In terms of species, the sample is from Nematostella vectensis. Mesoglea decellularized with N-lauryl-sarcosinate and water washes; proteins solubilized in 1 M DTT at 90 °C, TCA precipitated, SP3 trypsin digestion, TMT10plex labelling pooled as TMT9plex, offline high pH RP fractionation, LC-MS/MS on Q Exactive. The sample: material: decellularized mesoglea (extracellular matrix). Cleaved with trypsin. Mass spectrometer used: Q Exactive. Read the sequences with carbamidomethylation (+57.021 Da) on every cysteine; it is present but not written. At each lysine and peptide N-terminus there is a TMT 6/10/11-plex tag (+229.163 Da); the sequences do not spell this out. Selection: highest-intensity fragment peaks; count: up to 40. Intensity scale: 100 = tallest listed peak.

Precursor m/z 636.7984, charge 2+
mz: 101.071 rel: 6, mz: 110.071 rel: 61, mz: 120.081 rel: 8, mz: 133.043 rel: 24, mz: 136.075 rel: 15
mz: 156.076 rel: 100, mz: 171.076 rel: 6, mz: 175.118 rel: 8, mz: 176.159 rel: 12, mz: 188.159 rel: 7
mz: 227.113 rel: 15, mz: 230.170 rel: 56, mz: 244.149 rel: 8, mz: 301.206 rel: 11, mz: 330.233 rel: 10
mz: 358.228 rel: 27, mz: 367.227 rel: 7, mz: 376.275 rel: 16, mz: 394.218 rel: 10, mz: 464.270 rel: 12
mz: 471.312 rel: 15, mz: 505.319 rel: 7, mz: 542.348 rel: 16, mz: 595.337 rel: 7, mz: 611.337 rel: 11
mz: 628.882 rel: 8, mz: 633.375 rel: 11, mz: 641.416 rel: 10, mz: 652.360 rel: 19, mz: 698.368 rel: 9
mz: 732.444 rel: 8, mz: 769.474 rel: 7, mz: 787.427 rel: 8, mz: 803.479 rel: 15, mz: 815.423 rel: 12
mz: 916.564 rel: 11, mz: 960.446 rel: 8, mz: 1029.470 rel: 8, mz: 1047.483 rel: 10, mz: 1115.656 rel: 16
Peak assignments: y1 +H = 156.076 | y2 +A = 227.113 | b1 +A = 301.206 | b2 +Y = 464.270 | b3 +F = 611.337 | b4 +S = 698.368 | H immonium = 110.071 | F immonium = 120.081 | C(cam) immonium = 133.043 | Y immonium = 136.075 | whole tag = 230.170
Leading candidate: AYFSCTSAH - 99%
Error: +1.2 ppm
Share of listed intensity explained: 51%
Cleavages seen: 6 of 8
From protein: succinate dehydrogenase (NEMVEDRAFT_v1g113343, A7SCJ3)
Residues: 236-244
Species: Nematostella vectensis
Specificity: one end was not made by the enzyme